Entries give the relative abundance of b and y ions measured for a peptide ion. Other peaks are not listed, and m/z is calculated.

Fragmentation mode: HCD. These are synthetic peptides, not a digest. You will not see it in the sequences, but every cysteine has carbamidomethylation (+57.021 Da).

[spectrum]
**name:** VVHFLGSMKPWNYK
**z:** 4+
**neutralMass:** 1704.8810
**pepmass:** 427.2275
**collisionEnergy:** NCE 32
         M/Z    Intensity   assignment
     147.113          166           y1
     199.144           21           b2
     310.176          129           y2
     327.192           46         b6^2
     336.203          448           b3
     354.179          184         y5^2
     418.227           94         y6^2
     424.219          173           y3
     483.271          118           b4
     483.747           22         y7^2
     503.255          271        y12^3
     527.263           71         y8^2
     536.278          107        y13^3
     555.774          270         y9^2
     610.298          191           y4
     612.316          104        y10^2
     653.377           42           b6
     685.850          257        y11^2
     707.351         1000           y5
     754.379           64        y12^2
     835.446          108           y6
     966.487           32           y7
    1053.519           13           y8
    1110.540           96           y9
    1223.624           24          y10

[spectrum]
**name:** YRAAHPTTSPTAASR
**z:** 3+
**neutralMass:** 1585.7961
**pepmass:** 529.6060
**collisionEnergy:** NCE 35
         M/Z    Intensity   assignment
     175.119           76           y1
     300.156          153         b5^2
     301.666          138         y6^2
     320.172           19           b2
     333.188           23           y3
     345.182           30         y7^2
     348.682           41         b6^2
     391.209           29           b3
     399.206          166         b7^2
     404.225           59           y4
     449.730           37         b8^2
     462.246           87           b4
     493.246           50         b9^2
     494.757          217        y10^2
     505.273           91           y5
     599.305         1000           b5
     602.326          565           y6
     689.358          308           y7
     790.405          460           y8
     891.453          186           y9
     988.506           84          y10

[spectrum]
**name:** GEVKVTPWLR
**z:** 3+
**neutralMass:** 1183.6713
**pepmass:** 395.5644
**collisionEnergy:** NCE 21
         M/Z    Intensity   assignment
     144.605            4         y2^2
     175.119           70           y1
     187.071          341           b2
     286.140           51           b3
     286.171          983         y4^2
     288.203          420           y2
     307.679           95         b6^2
     336.695           49         y5^2
     356.205           36         b7^2
     414.235           61           b4
     449.245            9         b8^2
     450.277          163         y7^2
     474.282          557           y3
     499.811          508         y8^2
     513.303          271           b5
     571.335         1000           y4
     614.351          416           b6
     672.383          105           y5
     711.404           56           b7
     771.451          193           y6
     897.483            9           b8

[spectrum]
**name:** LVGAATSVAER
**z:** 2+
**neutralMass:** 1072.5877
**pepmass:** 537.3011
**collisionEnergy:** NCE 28
         M/Z    Intensity   assignment
     175.119           45           y1
     213.160          702           b2
     270.181          247           b3
     281.153            1         y5^2
     304.162           21           y2
     331.677           10         y6^2
     341.218           98           b4
     367.196           11         y7^2
     375.199           63           y3
     402.714            5         y8^2
     412.255           40           b5
     431.225           15         y9^2
     474.267           46           y4
     480.759           61        y10^2
     513.303            7           b6
     561.299          116           y5
     600.335            3           b7
     662.347          211           y6
     699.404            1           b8
     733.384          233           y7
     804.421           65           y8
     861.442         1000           y9
     960.511           45          y10

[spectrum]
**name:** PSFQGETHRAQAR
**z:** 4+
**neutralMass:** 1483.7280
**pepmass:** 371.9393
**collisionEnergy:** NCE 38
         M/Z    Intensity   assignment
     175.119          943           y1
     185.092          476           b2
     246.156          224           y2
     246.809          262         y6^3
     301.180          326         y5^2
     332.160          240           b3
     369.710          851         y6^2
     374.215          159           y3
     420.233         1000         y7^2
     445.252          934           y4
     484.755          173         y8^2
     513.265          917         y9^2
     577.295          749        y10^2

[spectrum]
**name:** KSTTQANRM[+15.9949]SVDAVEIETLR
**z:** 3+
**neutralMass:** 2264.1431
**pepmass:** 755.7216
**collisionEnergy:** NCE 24
         M/Z    Intensity   assignment
     175.119          259           y1
     216.134           67           b2
     288.203           54           y2
     389.251          192           y3
     430.248           51         y7^2
     444.238           68         b8^2
     518.293          100           y4
     561.272           91        b10^2
     610.806          278        b11^2
     631.377          178           y5
     668.320          598        b12^2
     703.838          212        b13^2
     731.368           75           b7
     753.372          276        b14^2
     760.420          366           y6
     817.894          204        b15^2
     859.488          186           y7
     860.438          175        y15^2
     924.468          132        y16^2
     930.525          327           y8
     938.957           99        b17^2
     974.991          150        y17^2
    1025.515          303        y18^2
    1045.552          289           y9
    1069.031         1000        y19^2

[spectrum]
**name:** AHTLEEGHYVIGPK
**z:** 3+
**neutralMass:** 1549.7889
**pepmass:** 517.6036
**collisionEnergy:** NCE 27
         M/Z    Intensity   assignment
     147.113          201           y1
     209.103          576           b2
     244.166          141           y2
     301.187          169           y3
     310.151          112           b3
     407.235           56         y7^2
     435.745          166         y8^2
     438.204          159         b8^2
     500.267          280         y9^2
     513.340           95           y5
     519.736          101         b9^2
     552.278          109           b5
     564.788          172        y10^2
     569.270          151        b10^2
     621.330          260        y11^2
     654.323           78        b12^2
     671.854         1000        y12^2
     676.403          256           y6

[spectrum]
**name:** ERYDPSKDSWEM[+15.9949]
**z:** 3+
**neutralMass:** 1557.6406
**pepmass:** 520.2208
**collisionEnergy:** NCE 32
         M/Z    Intensity   assignment
     166.053          798           y1
     286.151           53           b2
     295.096           53           y2
     449.214           24           b3
     496.228           34         b8^2
     539.744           62         b9^2
     564.241         1000           b4
     632.783           56        b10^2
     661.294           69           b5
     697.305           27        b11^2
     748.326          170           b6
     876.421           61           b7
     991.448           76           b8

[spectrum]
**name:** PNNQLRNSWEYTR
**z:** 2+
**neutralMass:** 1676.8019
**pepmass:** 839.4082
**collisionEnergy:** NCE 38
         M/Z    Intensity   assignment
     175.119         1000           y1
     212.103          583           b2
     276.167          218           y2
     326.146          315           b3
     439.230          651           y3
     454.204          324           b4
     462.736           28         b8^2
     555.776           37         b9^2
     556.268           30         y8^2
     567.289           84           b5
     568.273          202           y4
     612.810           48         y9^2
     620.297          134        b10^2
     676.839           49        y10^2
     723.390          172           b6
     733.860          121        y11^2
     754.352          203           y5
     790.882          106        y12^2
     837.433           88           b7
     841.384          383           y6
     924.465          159           b8
     955.427          562           y7
    1110.544          219           b9
    1111.528           51           y8
    1239.587          552          b10
    1503.698           33          b12

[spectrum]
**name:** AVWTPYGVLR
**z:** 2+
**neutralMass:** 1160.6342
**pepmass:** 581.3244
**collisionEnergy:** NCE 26
         M/Z    Intensity   assignment
     171.113          119           b2
     175.119           12           y1
     288.203           18           y2
     352.708          209         y6^2
     357.192          119           b3
     387.271            3           y3
     403.232           34         y7^2
     444.293           22           y4
     458.240          166           b4
     496.272          134         y8^2
     545.806            4         y9^2
     555.293            3           b5
     607.356           29           y5
     704.409         1000           y6
     805.457          345           y7
     991.536          319           y8

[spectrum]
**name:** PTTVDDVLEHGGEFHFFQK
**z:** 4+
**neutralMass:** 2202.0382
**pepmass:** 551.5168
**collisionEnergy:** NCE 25
         M/Z    Intensity   assignment
     147.113          104           y1
     199.108          463           b2
     275.171           49           y2
     300.155           66           b3
     353.687           90         y5^2
     399.224           49           b4
     411.865          204        y10^3
     422.240          107           y3
     427.221          379         y6^2
     454.879           89        y11^3
     492.574          152        y12^3
     514.251          106           b5
     520.253           34         y8^2
     525.597          373        y13^3
     545.586          234        b15^3
     548.764          356         y9^2
     554.269           89        b10^2
     563.939          117        y14^3
     569.308          297           y4
     582.780           23        b11^2
     594.609           64        b16^3
     602.281          261        y15^3
     617.294          539        y10^2
     629.278          352           b6
     635.304          271        y16^3
     643.632           63        b17^3
     668.987          740        y17^3
     675.812          292        b13^2
     681.815          331        y11^2
     686.318           99        b18^3
     702.669          392        y18^3
     728.346          164           b7
     738.357          353        y12^2
     749.346           67        b14^2
     787.891           95        y13^2
     817.876           35        b15^2
     841.430           43           b8
     845.405          144        y14^2
     853.436           24           y6
     902.918         1000        y15^2
     952.452          367        y16^2
     970.473           26           b9
    1002.976           41        y17^2
    1039.500           27           y8
    1096.521           61           y9
    1233.580           16          y10

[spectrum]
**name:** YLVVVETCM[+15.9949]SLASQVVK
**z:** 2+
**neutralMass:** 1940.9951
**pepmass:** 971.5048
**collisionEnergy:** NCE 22
         M/Z    Intensity   assignment
     147.113          169           y1
     246.181          211           y2
     277.155          617           b2
     345.250          216           y3
     376.223         1000           b3
     473.308          165           y4
     475.292          708           b4
     560.340          626           y5
     574.360          193           b5
     631.377          481           y6
    1239.607          500          y11
    1467.718          212          y13
    1469.701          574          b13

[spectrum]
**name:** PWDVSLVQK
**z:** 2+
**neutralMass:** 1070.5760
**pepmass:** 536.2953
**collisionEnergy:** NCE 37
         M/Z    Intensity   assignment
     147.113          413           y1
     244.166           62         y4^2
     275.171          508           y2
     284.139          500           b2
     374.240          511           y3
     399.166         1000           b3
     487.324          141           y4
     498.235          244           b4
     574.356          348           y5
     585.267          177           b5
     673.424          281           y6
     698.351          102           b6
     788.451          623           y7
     974.531          414           y8

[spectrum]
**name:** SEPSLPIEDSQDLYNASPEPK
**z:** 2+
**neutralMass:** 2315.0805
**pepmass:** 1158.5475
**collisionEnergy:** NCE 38
         M/Z    Intensity   assignment
     147.113          115           y1
     217.082           89           b2
     244.166         1000           y2
     314.135          120           b3
     470.261          440           y4
     557.293          256           y5
     628.330          202           y6
     742.373          240           y7
     905.436          164           y8
    1018.520          123           y9
    1133.547          166          y10
    1348.638           92          y12
    1463.665          102          y13
    1592.708          105          y14